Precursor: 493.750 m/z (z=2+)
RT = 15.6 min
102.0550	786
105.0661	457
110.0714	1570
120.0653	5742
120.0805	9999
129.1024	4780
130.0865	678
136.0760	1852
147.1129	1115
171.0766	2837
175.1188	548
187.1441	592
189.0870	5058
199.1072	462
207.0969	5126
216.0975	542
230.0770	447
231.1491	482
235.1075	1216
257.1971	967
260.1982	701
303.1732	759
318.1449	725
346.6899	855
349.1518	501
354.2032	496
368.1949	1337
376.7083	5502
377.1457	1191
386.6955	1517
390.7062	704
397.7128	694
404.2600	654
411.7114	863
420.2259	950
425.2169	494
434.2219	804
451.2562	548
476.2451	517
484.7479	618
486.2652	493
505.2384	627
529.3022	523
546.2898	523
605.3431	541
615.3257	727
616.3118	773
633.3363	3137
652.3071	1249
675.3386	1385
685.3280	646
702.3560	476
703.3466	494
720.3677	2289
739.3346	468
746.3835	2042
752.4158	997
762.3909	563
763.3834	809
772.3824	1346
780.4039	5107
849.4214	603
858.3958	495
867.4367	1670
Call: KKDGGFFST (99%)
Mods: none; Elemental formula: C45H67N11O14; Calculated mass: 985.4869 Da; Intensity explained: 51%; Bond coverage: 6 of 8; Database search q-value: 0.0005; Protein: Cilia- and flagella-associated protein 276 (CFAP276, Q5T5A4); Protein's organism: Homo sapiens; Residues the ladder does not order: D3-G5
Ions assigned:
102.0550	786 "y1-H2O"
105.0661	457 "?"
110.0714	1570 "?"
120.0653	5742 "y1"
120.0805	9999 "imm. F"
129.1024	4780 "?"
130.0865	678 "?"
136.0760	1852 "?"
147.1129	1115 "?"
171.0766	2837 "?"
175.1188	548 "?"
187.1441	592 "?"
189.0870	5058 "y2-H2O"
199.1072	462 "?"
207.0969	5126 "y2"
216.0975	542 "?"
230.0770	447 "internal DGG"
231.1491	482 "?"
235.1075	1216 "internal FS"
257.1971	967 "b2"
260.1982	701 "?"
303.1732	759 "?"
318.1449	725 "?"
346.6899	855 "?"
349.1518	501 "?"
354.2032	496 "?"
368.1949	1337 "?"
376.7083	5502 "?"
377.1457	1191 "internal DGGF"
386.6955	1517 "?"
390.7062	704 "b7 2+"
397.7128	694 "?"
404.2600	654 "?"
411.7114	863 "?"
420.2259	950 "?"
425.2169	494 "b8-H2O 2+"
434.2219	804 "b8 2+"
451.2562	548 "?"
476.2451	517 "?"
484.7479	618 "precursor-H2O 2+"
486.2652	493 "b5"
505.2384	627 "?"
529.3022	523 "?"
546.2898	523 "?"
605.3431	541 "a6"
615.3257	727 "b6-H2O"
616.3118	773 "b6-NH3"
633.3363	3137 "b6"
652.3071	1249 "?"
675.3386	1385 "?"
685.3280	646 "?"
702.3560	476 "?"
703.3466	494 "?"
720.3677	2289 "?"
739.3346	468 "?"
746.3835	2042 "?"
752.4158	997 "?"
762.3909	563 "b7-H2O"
763.3834	809 "b7-NH3"
772.3824	1346 "?"
780.4039	5107 "b7"
849.4214	603 "b8-H2O"
858.3958	495 "y8"
867.4367	1670 "b8"

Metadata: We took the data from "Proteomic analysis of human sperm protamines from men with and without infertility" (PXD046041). Taxon: Homo sapiens. Sample details: material: sperm; extract: acid-extracted protamines, gel bands of protamine 1 and 2. The protein sample was treated with trypsin for digestion. Source instrument: Orbitrap Fusion Lumos.